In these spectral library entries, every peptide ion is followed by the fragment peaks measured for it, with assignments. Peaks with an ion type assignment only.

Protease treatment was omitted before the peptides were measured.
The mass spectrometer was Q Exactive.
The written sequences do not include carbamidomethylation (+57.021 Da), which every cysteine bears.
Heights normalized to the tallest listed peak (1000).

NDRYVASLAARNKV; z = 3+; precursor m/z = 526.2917
173.129|116 int SL-CO
201.124|91 int SL
386.179|184 b3+
470.285|124 int ARNK
520.620|88 parent-NH3+++
521.246|125 a4+
532.216|81 b4-NH3+
549.242|329 b4+
587.363|463 y5+
620.319|164 a5+
641.374|131 y6-NH3+
648.309|339 b5+
658.400|1000 y6+
691.353|93 a6+
719.348|355 b6+
730.393|302 b13++
771.484|239 y7+
778.389|135 a7+
788.369|353 b7-H2O+
806.379|683 b7+
858.516|287 y8+
919.465|115 b8+
929.557|121 y9+
Probability correct: 0.99

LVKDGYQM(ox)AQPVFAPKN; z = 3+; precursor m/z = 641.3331
169.097|27 int AP
169.134|273 int PV-CO
185.165|503 a2+
191.085|29 int M(ox)A-CO
197.129|166 int PV
200.103|45 int AQ
213.160|156 b2+
219.080|45 int M(ox)A
226.155|686 int PK
244.129|57 y2-NH3+
261.156|131 y2+
297.192|80 int APK
336.119|27 int DGY
340.198|29 y3-H2O+
341.183|74 y3-NH3+
344.197|184 int PVF
347.138|88 int QM(ox)A
358.209|972 y3+
386.721|77 y7++
402.716|78 b7++
415.234|162 int PVFA
429.246|243 y4+
456.284|36 b4+
464.215|59 int KDGY
476.234|93 b8++
512.287|27 int PVFAP
576.315|276 y5+
755.407|49 y7-NH3+
772.436|1000 y7+
804.426|146 b7+
883.471|92 y8-NH3+
900.498|38 y8+
958.499|35 b9-CH4SO+
971.534|57 y9+
1022.500|83 b9+
1086.557|36 b10-CH4SO+
1150.561|68 b10+
Probability correct: 0.99